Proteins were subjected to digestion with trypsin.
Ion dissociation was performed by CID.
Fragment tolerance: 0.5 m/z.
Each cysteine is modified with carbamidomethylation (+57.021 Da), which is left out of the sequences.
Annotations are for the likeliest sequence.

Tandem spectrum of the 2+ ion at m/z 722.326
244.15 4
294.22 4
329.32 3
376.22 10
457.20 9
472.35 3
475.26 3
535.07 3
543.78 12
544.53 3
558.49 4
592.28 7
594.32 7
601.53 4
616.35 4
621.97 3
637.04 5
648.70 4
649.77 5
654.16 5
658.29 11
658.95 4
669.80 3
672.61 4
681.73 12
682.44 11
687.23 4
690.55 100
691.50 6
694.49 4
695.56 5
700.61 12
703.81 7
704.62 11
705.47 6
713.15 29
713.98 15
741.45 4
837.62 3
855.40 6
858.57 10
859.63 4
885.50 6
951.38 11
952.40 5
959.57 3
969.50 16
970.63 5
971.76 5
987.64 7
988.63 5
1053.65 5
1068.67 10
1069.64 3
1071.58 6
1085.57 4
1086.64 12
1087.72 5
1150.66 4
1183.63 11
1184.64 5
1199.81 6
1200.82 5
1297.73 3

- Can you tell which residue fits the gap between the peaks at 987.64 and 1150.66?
  The gap is 163.02, which matches tyrosine (Y), residue mass 163.06.

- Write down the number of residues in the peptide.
  Number of residues: 11.

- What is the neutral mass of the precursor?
  Applying (m/z − 1.00728) × 2 yields 1442.637 Da.

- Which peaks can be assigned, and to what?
  294.22 y2
594.32 y4
741.45 y5
855.40 y6
969.50 y7
1068.67 y8
1183.63 y9
376.22 b3
475.26 b4
987.64 b8
1150.66 b9
1297.73 b10
457.20 y3 or b4-H2O
713.15 p-H2O(2+)
988.63 b8 isotope
1069.64 y8 isotope
1184.64 y9 isotope

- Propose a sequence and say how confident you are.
  M(ox)IDVNNFHYM(ox)K
Confidence: 99%